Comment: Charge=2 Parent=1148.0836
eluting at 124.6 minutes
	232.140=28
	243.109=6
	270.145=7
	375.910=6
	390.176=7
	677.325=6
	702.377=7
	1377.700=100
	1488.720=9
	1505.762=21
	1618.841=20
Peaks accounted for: y2 +GR at 232.140, y6 at 702.377, y12 at 1377.700, y13 +Q at 1505.762, y14 +L at 1618.841, b6 at 677.325, y13-NH3 at 1488.720, b3-H2O at 270.145, NQ internal at 243.109, NQF internal at 390.176
Interpretation: SSINQFLQPSQYTVIELDGR (probable)
Modified residues: none; Molecular formula: C101H159N27O34; Precursor error: -0.7 ppm; Share of listed intensity explained: 97%; Bonds covered: 5 of 19; Protein match: Glutaredoxin domain-containing protein (CHLRE_12g513750v5, A0A2K3D3L4); Protein positions: 33-52; Observed mass: 2294.153 Da; Residues whose order the peaks leave open: S1-F6, P9-V14, I15-D18, G19-R20

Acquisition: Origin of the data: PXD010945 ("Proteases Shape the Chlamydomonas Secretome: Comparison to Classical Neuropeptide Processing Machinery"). Taxonomy: Chlamydomonas reinhardtii. Protease used: trypsin. Instrument = Orbitrap Fusion.